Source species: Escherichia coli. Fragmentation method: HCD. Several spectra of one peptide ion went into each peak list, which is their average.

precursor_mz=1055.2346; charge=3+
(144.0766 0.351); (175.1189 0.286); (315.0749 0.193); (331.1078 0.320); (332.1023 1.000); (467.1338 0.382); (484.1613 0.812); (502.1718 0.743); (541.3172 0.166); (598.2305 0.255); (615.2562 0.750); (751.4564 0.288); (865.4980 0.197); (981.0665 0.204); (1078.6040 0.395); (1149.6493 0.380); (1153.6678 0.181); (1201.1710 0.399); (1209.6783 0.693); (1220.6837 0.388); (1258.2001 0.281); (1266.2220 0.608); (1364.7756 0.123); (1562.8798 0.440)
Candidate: (+43.01)-QC(+57.02)STLINTIELATLGATLAAGGVNPLTHKR - 45% or (+43.01)-QC(+57.02)STLLNTIELATLGATLAAGGVNPLTHKR - 45%
Fragment assignments, taking the likeliest candidate: a1 = 144.0766, y1 = 175.1189, b2-NH3 = 315.0749, b2 = 332.1023, b4-H2O = 502.1718, y4 = 541.3172, b5-H2O = 615.2562, y6 = 751.4564, y7 = 865.4980, y20(2+) = 981.0665, y10 = 1078.6040, y11 = 1149.6493, y24-NH3(2+) = 1201.1710, y24(2+) = 1209.6783, y12 = 1220.6837, y25(2+) = 1266.2220, y27-NH3(2+) = 1364.7756, y16 = 1562.8798